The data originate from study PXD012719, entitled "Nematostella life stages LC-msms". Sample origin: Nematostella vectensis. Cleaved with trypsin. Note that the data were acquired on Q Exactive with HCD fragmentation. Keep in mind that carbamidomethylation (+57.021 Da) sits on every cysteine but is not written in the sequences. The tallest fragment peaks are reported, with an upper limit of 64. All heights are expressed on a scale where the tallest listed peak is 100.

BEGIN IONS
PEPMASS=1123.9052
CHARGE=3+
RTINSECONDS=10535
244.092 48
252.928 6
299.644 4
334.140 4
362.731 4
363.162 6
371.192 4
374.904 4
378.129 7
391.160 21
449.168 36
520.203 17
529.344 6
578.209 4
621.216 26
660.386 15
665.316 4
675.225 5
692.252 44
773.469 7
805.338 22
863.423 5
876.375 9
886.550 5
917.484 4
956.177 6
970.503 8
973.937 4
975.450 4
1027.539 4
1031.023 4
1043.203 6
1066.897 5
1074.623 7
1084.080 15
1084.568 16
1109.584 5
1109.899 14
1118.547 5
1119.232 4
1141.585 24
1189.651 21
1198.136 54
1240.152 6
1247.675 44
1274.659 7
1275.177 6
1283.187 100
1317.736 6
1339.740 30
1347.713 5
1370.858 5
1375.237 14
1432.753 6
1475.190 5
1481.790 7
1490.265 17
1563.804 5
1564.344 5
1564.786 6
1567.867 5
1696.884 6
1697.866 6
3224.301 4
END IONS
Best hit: (carb)-EAFDDAIAVLDNLKDESYKDSTLIMQLLR
Confidence: fairly high, 90%
Competing matches: nothing close
Elemental formula: C147H237N37O51S
Theoretical neutral mass: 3368.6810 Da
Precursor error: +3.8 ppm
Matched intensity: 78%
Bond coverage: 20 of 28
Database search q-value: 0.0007
Taxon: Nematostella vectensis
Matched peaks: 244.092 is b2 | 334.140 is int AFD | 363.162 is a3 | 371.192 is int DAIA | 378.129 is int FDD | 391.160 is b3 | 449.168 is int AFDD | 529.344 is y4 | 621.216 is b5 | 660.386 is y5 | 692.252 is b6 | 773.469 is y6 | 805.338 is b7 | 876.375 is b8 | 886.550 is y7 | 970.503 is y16^2+ | 975.450 is b9 | 1074.623 is y9 | 1084.080 is y18^2+ | 1141.585 is y19^2+ | 1189.651 is y10 | 1198.136 is y20^2+ | 1247.675 is y21^2+ | 1274.659 is y22-NH3^2+ | 1283.187 is y22^2+ | 1317.736 is y11 | 1339.740 is y23^2+ | 1375.237 is y24^2+ | 1432.753 is y25^2+ | 1490.265 is y26^2+ | 1563.804 is y27^2+ | 1567.867 is y13 | 1696.884 is y14